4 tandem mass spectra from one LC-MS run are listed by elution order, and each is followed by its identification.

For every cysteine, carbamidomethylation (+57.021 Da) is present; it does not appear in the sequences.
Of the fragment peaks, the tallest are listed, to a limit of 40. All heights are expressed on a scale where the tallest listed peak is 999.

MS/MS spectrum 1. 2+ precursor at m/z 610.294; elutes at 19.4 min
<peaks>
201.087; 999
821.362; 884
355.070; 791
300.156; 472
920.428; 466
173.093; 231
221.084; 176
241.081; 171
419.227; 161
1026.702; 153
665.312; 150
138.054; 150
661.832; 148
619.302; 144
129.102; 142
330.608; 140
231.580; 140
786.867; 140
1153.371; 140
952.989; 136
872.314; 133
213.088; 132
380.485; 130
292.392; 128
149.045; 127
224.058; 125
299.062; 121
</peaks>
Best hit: AEVVSDAEGTGGK
P(correct): 90%
Identified fragments: y1-H2O = 129.102 | a2 = 173.093 | b2 = 201.087 | b3 = 300.156 | y5 = 419.227 | y7 = 619.302 | y9 = 821.362 | y10 = 920.428

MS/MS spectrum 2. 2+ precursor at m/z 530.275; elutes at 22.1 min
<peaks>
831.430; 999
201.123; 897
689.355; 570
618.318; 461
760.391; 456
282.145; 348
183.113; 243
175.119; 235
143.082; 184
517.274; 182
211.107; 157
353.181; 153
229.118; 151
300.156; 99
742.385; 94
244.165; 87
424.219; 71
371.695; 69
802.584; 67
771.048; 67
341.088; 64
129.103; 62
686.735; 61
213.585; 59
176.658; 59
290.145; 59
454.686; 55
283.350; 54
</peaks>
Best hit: EVAAATNIDR
P(correct): 99%
Identified fragments: int(AA) = 143.082 | y1 = 175.119 | a2 = 201.123 | b2-H2O = 211.107 | b2 = 229.118 | b3-H2O = 282.145 | y2 = 290.145 | b3 = 300.156 | b4-H2O = 353.181 | y7-H2O 2+ = 371.695 | b5-H2O = 424.219 | y4 = 517.274 | y5 = 618.318 | y6 = 689.355 | y7-H2O = 742.385 | y7 = 760.391 | y8 = 831.430

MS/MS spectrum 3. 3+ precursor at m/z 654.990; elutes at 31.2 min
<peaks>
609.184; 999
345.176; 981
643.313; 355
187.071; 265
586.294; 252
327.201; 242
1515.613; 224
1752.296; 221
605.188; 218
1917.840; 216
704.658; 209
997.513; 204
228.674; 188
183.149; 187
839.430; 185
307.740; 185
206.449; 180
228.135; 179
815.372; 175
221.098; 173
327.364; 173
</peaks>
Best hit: GEQGIQGPAGATGPVGPQGER
P(correct): 90%
Identified fragments: b2 = 187.071 | y5 = 586.294 | y6 = 643.313 | y8 = 839.430 | y10 = 997.513

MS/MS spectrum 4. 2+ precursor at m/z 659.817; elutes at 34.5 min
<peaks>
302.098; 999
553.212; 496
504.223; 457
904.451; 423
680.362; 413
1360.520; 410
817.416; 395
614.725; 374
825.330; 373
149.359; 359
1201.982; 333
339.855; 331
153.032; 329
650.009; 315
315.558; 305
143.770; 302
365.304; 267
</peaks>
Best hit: GEDLSHADFSLK
P(correct): 90%
Identified fragments: b3 = 302.098 | y6 = 680.362 | y7 = 817.416 | b8 = 825.330 | y8 = 904.451

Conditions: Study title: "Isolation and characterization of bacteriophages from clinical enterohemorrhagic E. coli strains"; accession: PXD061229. Experimental condition: organism: Escherichia phage; strain: phi419; material: CsCl-purified phage particles; shiga toxin gene: stx2a present. Protease used: trypsin. The measurements used Orbitrap Fusion Lumos as the mass spectrometer and HCD for fragmentation.